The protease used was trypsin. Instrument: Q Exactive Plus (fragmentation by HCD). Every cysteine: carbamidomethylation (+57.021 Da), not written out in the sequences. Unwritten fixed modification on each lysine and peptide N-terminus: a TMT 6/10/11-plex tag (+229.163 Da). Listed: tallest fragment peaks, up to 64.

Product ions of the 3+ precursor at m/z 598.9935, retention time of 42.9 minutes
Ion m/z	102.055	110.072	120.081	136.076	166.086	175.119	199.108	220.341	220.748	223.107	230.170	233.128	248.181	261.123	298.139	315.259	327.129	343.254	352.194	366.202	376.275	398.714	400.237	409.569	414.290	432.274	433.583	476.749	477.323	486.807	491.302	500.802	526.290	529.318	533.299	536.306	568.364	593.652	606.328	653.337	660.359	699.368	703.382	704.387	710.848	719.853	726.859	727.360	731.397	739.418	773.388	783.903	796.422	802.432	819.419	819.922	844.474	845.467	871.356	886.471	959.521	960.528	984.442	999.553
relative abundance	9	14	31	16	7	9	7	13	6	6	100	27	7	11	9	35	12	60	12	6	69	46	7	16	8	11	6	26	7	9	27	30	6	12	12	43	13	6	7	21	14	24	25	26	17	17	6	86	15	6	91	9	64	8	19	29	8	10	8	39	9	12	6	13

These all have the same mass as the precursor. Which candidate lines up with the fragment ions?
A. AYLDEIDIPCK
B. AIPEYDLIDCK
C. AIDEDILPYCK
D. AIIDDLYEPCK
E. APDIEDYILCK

(C)

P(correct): 95%
Peak labels: whole tag (230.170), b5 (773.388), y1 (376.275), y4 (796.422), y4^2 (398.714), y2 (536.306), b6 (886.471), y3 (699.368), immonium Y (136.076), b7 (999.553), b3 (529.318), immonium E (102.055), b2 (414.290)